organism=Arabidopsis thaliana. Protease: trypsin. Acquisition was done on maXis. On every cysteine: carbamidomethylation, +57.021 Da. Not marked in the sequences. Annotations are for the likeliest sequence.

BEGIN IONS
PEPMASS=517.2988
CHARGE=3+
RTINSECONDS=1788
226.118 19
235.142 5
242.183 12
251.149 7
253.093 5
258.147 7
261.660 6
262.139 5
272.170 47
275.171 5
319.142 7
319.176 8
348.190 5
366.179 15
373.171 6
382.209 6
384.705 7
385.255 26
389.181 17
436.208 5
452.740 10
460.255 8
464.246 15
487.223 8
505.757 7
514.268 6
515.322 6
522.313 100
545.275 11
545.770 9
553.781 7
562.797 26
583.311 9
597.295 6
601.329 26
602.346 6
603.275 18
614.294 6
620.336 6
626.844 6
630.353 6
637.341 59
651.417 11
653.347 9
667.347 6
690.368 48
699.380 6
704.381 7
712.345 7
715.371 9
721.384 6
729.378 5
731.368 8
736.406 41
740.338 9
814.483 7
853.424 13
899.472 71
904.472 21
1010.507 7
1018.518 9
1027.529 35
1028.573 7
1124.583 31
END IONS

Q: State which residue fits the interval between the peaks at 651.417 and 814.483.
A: For a gap of 163.066, the match is tyrosine (Y), with residue mass 163.063.

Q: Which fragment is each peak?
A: 272.170 (y2); 385.255 (y3); 522.313 (y4); 261.660 (y4^2); 637.341 (y5); 319.176 (y5^2); 736.406 (y6); 899.472 (y7); 1027.529 (y8); 514.268 (y8^2); 1124.583 (y9); 562.797 (y9^2); 626.844 (y10^2); 651.417 (b6); 814.483 (b7); 1028.573 (b9); 1010.507 (y8-17); 505.757 (y8-17^2); 226.118 (internal PQ); 251.149 (internal HI); 253.093 (internal DH); 366.179 (internal DHI); 389.181 (internal PQY); 603.275 (internal PQYVD); 740.338 (internal PQYVDH)

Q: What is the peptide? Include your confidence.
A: AIIKPQYVDHIPR (99%)

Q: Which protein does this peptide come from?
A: ABC transporter E family member 2 (ABCE2, Q8LPJ4), residues 166 to 178.

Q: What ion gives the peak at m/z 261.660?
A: The annotation at m/z 261.660 is y4^2, which stands for the last 4 residues (HIPR), charge 2+.

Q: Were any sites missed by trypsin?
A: No missed sites.